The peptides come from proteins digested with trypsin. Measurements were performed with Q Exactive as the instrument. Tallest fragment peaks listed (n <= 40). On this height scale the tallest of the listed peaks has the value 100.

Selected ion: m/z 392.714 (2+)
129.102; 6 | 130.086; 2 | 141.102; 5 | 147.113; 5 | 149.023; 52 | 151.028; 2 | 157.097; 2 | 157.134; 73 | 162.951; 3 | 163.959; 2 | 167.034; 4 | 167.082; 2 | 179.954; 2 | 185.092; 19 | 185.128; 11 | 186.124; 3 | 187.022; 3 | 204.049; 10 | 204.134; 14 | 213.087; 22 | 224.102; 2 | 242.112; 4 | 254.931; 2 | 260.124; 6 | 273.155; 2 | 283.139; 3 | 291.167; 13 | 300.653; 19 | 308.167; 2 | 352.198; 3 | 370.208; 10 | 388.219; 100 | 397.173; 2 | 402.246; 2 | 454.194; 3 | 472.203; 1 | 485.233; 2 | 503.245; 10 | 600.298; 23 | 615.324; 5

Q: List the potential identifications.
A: AIPDPSGK (confidence 99%)

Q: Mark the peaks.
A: 129.102 y1-H2O; 130.086 y1-NH3; 147.113 y1; 157.097 int. PS-CO; 157.134 a2; 167.082 int. PS-H2O; 185.092 int. PS; 185.128 b2; 186.124 y2-H2O; 204.134 y2; 213.087 int. PD; 224.102 int. PSG-H2O; 242.112 int. PSG; 273.155 y3-H2O; 291.167 y3; 300.653 y6(2+); 370.208 y4-H2O; 388.219 y4; 397.173 int. PDPS; 454.194 int. PDPSG; 485.233 y5-H2O; 503.245 y5; 600.298 y6

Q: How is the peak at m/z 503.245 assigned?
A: Ion: y5. m/z: 503.245. Corresponds to the last 5 residues (DPSGK), charge 1+.

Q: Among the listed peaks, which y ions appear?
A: y1, y2, y3, y4, y5 and y6.